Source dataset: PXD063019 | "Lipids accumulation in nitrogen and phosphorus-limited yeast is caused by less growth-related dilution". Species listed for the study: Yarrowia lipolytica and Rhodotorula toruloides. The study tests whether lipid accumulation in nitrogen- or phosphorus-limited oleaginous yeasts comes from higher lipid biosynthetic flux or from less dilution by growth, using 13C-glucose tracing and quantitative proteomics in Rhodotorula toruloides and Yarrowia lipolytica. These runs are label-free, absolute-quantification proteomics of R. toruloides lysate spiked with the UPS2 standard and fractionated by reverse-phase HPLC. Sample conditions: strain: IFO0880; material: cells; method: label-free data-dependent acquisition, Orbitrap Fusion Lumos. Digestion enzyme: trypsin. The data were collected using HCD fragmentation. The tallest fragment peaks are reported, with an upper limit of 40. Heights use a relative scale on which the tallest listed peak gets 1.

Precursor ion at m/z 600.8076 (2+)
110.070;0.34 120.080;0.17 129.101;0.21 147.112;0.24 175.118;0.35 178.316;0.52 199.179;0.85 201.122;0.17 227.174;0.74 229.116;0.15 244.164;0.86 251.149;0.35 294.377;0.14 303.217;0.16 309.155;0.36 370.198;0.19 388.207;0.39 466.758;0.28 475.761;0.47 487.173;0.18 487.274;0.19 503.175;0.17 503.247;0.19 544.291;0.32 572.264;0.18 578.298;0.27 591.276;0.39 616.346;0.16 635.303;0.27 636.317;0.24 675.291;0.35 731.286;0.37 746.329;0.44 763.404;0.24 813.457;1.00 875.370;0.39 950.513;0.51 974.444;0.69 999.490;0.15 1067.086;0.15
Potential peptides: {"ILVEAGN(+0.98)SGDPK": "fairly confident"}
Modifications: deamidation on N7
Chemical formula: C51H85N13O20
Precursor mass error: -2.3 ppm
Intensity explained: 36%
Bonds covered: 7 of 11
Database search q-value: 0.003
Measured neutral mass: 1199.601 Da
Annotated peaks: 147.112 y1; 244.164 y2; 503.247 y5; 675.291 y7; 746.329 y8; 875.370 y9; 974.444 y10; 227.174 b2; 129.101 y1-H2O; 199.179 a2